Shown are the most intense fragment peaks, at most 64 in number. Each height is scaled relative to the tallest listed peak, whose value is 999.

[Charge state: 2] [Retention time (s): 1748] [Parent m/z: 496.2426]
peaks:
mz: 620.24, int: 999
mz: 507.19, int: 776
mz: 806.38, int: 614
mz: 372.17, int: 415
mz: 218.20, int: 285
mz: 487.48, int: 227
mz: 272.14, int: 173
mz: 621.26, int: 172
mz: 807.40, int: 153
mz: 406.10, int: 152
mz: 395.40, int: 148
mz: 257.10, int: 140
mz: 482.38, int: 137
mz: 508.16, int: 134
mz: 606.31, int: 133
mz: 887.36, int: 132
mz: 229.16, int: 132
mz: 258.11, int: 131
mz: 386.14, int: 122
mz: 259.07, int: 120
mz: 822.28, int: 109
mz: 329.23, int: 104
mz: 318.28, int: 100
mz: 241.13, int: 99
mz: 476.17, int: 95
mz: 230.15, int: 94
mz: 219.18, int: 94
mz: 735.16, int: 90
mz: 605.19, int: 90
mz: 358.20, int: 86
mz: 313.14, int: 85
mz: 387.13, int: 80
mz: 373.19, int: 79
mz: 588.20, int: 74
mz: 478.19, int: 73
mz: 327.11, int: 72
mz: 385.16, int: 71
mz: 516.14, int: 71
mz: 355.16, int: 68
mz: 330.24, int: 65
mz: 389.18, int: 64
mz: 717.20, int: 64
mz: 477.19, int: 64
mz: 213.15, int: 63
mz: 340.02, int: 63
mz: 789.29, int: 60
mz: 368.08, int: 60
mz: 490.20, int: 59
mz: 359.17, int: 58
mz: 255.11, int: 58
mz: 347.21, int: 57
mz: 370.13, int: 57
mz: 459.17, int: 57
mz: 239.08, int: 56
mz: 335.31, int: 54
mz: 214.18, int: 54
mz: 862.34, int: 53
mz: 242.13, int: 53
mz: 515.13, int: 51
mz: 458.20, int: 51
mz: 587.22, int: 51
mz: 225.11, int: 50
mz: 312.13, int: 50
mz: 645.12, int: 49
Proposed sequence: NAWITAC(+57.02)R, 99%
Mods: carbamidomethylation on C7 | Bonds covered: 4 of 7 | Protein match: L-glutamine--4-(methylsulfanyl)-2-oxobutanoate aminotransferase (mtnE, O31665) | Protein positions: 304-311
Assignments: 406.10 = y3, 507.19 = y4, 620.24 = y5, 806.38 = y6, 372.17 = b3, 389.18 = y3-NH3, 490.20 = y4-NH3, 355.16 = b3-NH3, 487.48 = parent-H2O++, 373.19 = b3 13C, 508.16 = y4 13C, 621.26 = y5 13C, 807.40 = y6 13C

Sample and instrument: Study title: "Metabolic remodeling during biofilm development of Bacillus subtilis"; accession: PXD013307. The sample material stems from Bacillus subtilis subsp. subtilis NCIB 3610 = ATCC 6051 = DSM 10. Experimental condition: strain: NCIB 3610; material: pellicle biofilm cells; time: 28 h. Digestion: trypsin. MS/MS fragmentation: HCD. The fragment scans are low resolution (about ±0.5 m/z).